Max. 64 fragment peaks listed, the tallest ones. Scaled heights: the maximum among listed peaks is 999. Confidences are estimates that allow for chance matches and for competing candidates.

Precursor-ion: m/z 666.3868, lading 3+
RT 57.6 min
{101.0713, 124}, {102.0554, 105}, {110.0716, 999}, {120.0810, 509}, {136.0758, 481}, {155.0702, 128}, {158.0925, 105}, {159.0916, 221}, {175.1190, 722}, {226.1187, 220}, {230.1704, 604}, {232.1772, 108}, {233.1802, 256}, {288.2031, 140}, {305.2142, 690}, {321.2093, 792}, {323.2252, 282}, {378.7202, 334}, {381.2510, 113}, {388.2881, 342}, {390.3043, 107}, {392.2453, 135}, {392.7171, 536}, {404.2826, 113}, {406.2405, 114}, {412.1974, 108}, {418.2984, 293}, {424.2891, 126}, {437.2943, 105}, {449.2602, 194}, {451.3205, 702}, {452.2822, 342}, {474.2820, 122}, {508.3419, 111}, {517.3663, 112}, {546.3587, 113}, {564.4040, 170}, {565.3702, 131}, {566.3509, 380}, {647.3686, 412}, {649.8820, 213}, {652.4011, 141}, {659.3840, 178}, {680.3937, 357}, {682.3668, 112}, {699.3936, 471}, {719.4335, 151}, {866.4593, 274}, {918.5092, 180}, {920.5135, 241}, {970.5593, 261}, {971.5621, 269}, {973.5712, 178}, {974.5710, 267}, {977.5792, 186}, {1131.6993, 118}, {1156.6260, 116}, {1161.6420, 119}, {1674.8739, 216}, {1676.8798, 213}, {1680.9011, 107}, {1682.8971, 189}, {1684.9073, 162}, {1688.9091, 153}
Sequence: (tmtpro)-FLDADK(tmtpro)PQWLR
Estimated confidence: confident, 99%
PTMs: a TMTpro tag on the N-terminus and a TMTpro tag on K6 | Chemical formula: C81[13C]14H147N19[15N]4O23 | Precursor mass error: -0.3 ppm | Bond coverage: 8 of 10 | Order not fixed by the main ion series: A4-D5, P7-Q8
Peak labels: Q immonium (101.0713) | F immonium (120.0810) | y1-17 (158.0925) | W immonium (159.0916) | y1 (175.1190) | y2 (288.2031) | tag ion (305.2142) | int PQW (412.1974) | a1 (424.2891) | b1 (452.2822) | y3 (474.2820) | b2 (565.3702) | y6(2+) (566.3509) | b6(2+) (649.8820) | a3 (652.4011) | y8(2+) (659.3840) | b3 (680.3937) | y5-17 (682.3668) | y5 (699.3936) | b5 (866.4593) | y6 (1131.6993)

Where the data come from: Organism(s): Homo sapiens. Sample details: strain: PC3; fraction: 18. The protease here was trypsin. Instrument: Q Exactive (fragmentation by HCD).